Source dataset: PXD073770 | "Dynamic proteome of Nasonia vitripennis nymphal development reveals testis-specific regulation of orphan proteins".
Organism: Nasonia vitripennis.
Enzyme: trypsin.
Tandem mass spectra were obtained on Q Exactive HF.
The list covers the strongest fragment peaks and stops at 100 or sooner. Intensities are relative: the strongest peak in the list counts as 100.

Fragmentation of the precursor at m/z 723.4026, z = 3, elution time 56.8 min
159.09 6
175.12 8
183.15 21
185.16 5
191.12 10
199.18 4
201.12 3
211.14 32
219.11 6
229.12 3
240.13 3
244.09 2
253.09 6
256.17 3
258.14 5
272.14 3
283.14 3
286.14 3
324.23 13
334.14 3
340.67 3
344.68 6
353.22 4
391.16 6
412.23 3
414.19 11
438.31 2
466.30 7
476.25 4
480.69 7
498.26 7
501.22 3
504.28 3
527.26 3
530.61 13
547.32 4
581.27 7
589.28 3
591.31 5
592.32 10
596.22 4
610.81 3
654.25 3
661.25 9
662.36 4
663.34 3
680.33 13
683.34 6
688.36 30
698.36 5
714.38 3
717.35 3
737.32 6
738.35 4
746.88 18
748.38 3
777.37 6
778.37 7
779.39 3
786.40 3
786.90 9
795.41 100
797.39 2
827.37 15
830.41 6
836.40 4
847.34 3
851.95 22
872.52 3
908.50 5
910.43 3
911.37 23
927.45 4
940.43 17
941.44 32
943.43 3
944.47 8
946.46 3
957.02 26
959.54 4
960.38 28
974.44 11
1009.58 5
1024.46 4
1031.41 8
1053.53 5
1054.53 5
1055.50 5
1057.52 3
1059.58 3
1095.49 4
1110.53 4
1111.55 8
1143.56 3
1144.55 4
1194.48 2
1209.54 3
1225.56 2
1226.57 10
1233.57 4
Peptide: AAIPILPPPDNIQNQSARPR
P(correct): 0.90
PTMs: none
Precursor error: -0.1 ppm
Share of listed intensity explained: 29%
Bonds covered: 8 of 19
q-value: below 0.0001
Peak assignments: y(1) at 175.12 | y(10)++ at 592.32 | y(12)++ at 698.36 | y(13)++ at 746.88 | y(14)++ at 795.41 | y(15)++ at 851.95 | y(16)++ at 908.50 | y(17)++ at 957.02 | b(3) at 256.17 | b(4) at 353.22 | b(5) at 466.30 | y(14)-H2O++ at 786.40 | y(14)-NH3++ at 786.90 | a(5) at 438.31 | internal-IPI at 324.23
Probably co-isolated: HDEVDSLDLAQNFGVDHQK/3 at m/z 723.01, with b(2) at 253.09 | y(3) at 412.23 | y(4) at 527.26 | y(6) at 683.34 | y(7) at 830.41 | b(8) at 911.37 | b(9) at 1024.46 | b(10) at 1095.49 | y(10) at 1143.56